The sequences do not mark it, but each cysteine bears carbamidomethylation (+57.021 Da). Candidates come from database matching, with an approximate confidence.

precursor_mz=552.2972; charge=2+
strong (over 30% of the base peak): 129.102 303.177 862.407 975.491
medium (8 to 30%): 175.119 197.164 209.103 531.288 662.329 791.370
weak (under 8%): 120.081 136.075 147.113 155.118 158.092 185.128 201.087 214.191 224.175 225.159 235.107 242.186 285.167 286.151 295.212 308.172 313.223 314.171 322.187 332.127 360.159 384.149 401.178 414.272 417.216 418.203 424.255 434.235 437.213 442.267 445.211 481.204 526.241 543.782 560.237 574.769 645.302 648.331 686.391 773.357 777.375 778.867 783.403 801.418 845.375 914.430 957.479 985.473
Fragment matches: 303.177 y2; 862.407 y7; 975.491 y8; 791.370 y6; 662.329 y5; 175.119 y1; 531.288 y4; 224.175 b2-H2O; 286.151 y2-NH3; 801.418 b7; 242.186 b2; 225.159 b2-NH3; 214.191 a2; 418.203 y3; 332.127 internal-AEM; 158.092 y1-NH3; 295.212 b3-H2O; 445.211 internal-LAEM; 401.178 y3-NH3; 285.167 y2-H2O; 185.128 internal-LA; 201.087 internal-AE; 543.782 p-NH3++; 313.223 b3; 314.171 internal-LAE; 773.357 y6-H2O; 360.159 internal-MLD; 442.267 b4; 845.375 y7-NH3; 414.272 a4; 424.255 b4-H2O; 686.391 b6; 645.302 y5-NH3; 783.403 b7-H2O; 957.479 y8-H2O
What it could be: {"KLAEMLDQR": "99%"}
Mods: none; Elemental formula: C46H82N14O15S; Explained intensity: 70%; Cleavages seen: 8 of 8; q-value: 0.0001; Neutral mass: 1102.580 Da; Residues whose order the peaks leave open: none

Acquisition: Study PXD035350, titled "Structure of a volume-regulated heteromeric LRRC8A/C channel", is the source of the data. Organisms in this study: Homo sapiens and Mus musculus. Proteins were digested with trypsin. Recorded on Orbitrap Exploris 480.